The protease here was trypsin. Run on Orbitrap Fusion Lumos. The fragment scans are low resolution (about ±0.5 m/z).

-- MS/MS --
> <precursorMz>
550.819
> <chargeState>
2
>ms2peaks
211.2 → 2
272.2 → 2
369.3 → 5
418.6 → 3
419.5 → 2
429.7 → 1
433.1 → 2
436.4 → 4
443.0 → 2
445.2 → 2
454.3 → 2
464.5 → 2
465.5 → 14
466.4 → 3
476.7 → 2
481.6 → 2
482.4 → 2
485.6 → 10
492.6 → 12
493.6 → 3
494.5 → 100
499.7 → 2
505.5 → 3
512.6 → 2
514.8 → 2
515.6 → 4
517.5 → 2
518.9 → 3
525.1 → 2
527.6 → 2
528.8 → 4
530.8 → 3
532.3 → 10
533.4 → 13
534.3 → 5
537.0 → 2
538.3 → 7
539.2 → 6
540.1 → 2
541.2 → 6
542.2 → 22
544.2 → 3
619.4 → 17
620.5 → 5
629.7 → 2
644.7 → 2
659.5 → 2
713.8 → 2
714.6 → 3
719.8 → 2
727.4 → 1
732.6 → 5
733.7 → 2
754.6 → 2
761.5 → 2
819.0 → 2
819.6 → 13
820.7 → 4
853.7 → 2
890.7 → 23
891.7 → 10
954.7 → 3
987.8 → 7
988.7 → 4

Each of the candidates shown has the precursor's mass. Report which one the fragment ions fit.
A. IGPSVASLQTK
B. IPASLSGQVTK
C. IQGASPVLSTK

Candidate B. Matches among the b and y ions: 7 for A, 13 for B and 5 for C.

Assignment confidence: 0.99
Peak annotations: 532.3 [y5] | 619.4 [y6] | 732.6 [y7] | 819.6 [y8] | 890.7 [y9] | 987.8 [y10] | 494.5 [y10²⁺] | 211.2 [b2] | 369.3 [b4] | 482.4 [b5] | 754.6 [b8] | 954.7 [b10] | 714.6 [y7-H2O] | 485.6 [y10-H2O²⁺] | 542.2 [precursor-H2O²⁺] | 620.5 [y6 13C] | 733.7 [y7 13C] | 820.7 [y8 13C] | 891.7 [y9 13C] | 988.7 [y10 13C]